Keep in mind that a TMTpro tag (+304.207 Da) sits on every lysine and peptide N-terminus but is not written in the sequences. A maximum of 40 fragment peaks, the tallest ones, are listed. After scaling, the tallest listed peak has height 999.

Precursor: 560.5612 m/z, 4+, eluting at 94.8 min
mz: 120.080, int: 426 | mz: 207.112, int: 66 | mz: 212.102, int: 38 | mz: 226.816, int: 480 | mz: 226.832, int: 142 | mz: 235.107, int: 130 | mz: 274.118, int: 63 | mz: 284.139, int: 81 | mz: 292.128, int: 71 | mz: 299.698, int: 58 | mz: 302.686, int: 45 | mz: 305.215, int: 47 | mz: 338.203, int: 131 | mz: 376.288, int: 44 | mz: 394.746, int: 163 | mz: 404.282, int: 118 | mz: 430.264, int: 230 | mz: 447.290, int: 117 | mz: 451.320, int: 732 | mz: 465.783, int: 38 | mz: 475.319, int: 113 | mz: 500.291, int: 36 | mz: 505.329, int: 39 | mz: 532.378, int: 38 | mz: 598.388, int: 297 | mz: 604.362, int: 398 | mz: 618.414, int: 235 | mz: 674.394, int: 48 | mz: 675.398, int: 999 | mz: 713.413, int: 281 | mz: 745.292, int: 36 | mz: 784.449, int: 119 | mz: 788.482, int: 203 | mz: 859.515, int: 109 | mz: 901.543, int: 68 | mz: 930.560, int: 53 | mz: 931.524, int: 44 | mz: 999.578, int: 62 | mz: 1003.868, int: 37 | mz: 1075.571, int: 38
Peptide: VAEAIAASFGSFADFK (very strong)
Share of listed intensity explained: 69% | Residues the ladder does not order: S8-F9, G10-S11
Marked peaks:
mz,ion
451.320,y1
598.388,y2
299.698,y2^2
713.413,y3
784.449,y4
931.524,y5
1075.571,y7
404.282,b1
475.319,b2
604.362,b3
675.398,b4
788.482,b5
859.515,b6
930.560,b7
999.578,b8-H2O
376.288,a1
207.112,SF-CO internal
235.107,SF internal
274.118,SFG-H2O internal
292.128,SFG internal
120.080,imm(F)
305.215,intact tag

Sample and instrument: Proteins were digested with trypsin. Acquired on Orbitrap Fusion Lumos.